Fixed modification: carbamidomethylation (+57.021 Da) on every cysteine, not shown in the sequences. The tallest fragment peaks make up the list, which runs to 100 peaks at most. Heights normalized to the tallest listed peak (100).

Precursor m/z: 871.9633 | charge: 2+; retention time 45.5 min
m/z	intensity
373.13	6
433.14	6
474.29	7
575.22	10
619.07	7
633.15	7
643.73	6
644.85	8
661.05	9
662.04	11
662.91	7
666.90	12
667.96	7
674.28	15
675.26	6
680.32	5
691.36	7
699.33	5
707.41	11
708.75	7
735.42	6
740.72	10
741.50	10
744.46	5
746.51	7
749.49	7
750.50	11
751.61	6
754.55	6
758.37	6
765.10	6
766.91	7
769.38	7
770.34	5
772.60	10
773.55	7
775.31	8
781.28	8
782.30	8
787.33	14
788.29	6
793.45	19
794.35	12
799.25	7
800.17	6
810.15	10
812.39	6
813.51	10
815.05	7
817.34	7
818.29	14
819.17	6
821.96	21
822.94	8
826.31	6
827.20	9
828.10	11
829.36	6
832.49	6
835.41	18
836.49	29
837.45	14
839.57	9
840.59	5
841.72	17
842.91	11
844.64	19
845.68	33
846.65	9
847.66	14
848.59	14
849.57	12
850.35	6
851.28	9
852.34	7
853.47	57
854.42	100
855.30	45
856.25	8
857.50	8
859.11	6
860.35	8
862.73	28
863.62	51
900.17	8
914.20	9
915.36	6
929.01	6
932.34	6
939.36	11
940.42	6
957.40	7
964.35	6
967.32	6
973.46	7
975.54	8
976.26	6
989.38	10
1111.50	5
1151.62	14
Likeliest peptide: QQIDETQIIVTTPEK 90%
Modified residues: none | Mass error: +1.3 ppm | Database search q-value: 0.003 | Order taken from the database: Q1-I8, P13-K15
Explained peaks: 373.13 (y3) | 474.29 (y4) | 575.22 (y5) | 674.28 (y6) | 675.26 (y6+i) | 769.38 (y7-H2O) | 787.33 (y7) | 788.29 (y7+i) | 826.31 (b7-NH3) | 939.36 (b8-NH3) | 940.42 (b8-NH3+i) | 1151.62 (b10-NH3)

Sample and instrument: Protein cleavage by trypsin. The experiment used CID for fragmentation. Expect fragment mass errors of up to 0.5 m/z.